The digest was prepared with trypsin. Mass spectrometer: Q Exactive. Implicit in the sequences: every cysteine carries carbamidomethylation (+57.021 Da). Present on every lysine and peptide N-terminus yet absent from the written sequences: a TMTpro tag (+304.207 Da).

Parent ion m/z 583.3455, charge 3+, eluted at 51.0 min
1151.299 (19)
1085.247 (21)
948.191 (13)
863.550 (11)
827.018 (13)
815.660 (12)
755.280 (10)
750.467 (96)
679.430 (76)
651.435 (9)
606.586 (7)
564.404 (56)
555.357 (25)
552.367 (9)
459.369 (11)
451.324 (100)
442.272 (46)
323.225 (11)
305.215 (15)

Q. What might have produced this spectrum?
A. HLQDSLADLK (confidence 0.99)

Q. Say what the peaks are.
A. y1 at 451.32; y2 at 564.40; y3 at 679.43; y4 at 750.47; y5 at 863.55; b1 at 442.27; b2 at 555.36; cleaved tag at 305.22

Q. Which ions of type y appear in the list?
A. y1, y2, y3, y4 and y5.

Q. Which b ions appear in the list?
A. b1 and b2.

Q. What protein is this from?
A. Dynamin-binding protein (DNMBP, Q6XZF7), residues 892 to 901.

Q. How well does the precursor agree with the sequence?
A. Calculated m/z 583.3448 implies an error of +1.2 ppm.